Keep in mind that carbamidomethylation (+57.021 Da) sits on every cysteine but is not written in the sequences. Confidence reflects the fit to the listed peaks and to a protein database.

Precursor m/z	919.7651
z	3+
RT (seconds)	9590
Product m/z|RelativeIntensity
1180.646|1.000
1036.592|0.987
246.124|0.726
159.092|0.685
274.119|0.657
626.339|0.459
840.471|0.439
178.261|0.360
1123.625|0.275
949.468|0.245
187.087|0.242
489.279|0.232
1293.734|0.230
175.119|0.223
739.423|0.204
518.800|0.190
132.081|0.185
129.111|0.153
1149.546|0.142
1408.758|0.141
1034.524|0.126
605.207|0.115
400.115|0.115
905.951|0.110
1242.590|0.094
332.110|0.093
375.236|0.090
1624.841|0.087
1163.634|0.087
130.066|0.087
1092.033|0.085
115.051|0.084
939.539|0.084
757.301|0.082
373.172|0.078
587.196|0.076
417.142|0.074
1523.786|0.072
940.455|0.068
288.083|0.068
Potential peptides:
* SWWDDGLSGETDDIGSPVTLHNSIR (50%)
* SWWDDGLSGETDDIGSPVTLHNSLR (50%)
These differ only by I and L, which have the same mass.
Neutral mass: 2756.273 Da
Peak annotations (best match): 175.119: y1; 375.236: y3; 489.279: y4; 626.339: y5; 739.423: y6; 840.471: y7; 939.539: y8; 1036.592: y9; 518.800: y9++; 1123.625: y10; 1180.646: y11; 1293.734: y12; 1408.758: y13; 1523.786: y14; 1624.841: y15; 905.951: y17++; 949.468: y18++; 1034.524: y20++; 1092.033: y21++; 1149.546: y22++; 1242.590: y23++; 274.119: b2; 940.455: y18-H2O++; 246.124: a2; 288.083: internal DDG; 332.110: internal TDD; 373.172: internal DGLS; 417.142: internal WDD; 159.092: imm(W)

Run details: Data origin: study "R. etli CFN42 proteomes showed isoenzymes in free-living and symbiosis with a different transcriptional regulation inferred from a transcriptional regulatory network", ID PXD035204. This sample is of Rhizobium etli CFN 42 origin. Conditions of this sample: strain: CFN42; material: free-living cells; setting: free-living culture; time: 6 h growth; medium: minimal medium with ammonium chloride and succinate. Proteolytic enzyme: trypsin. Instrument: LTQ; fragmentation: HCD.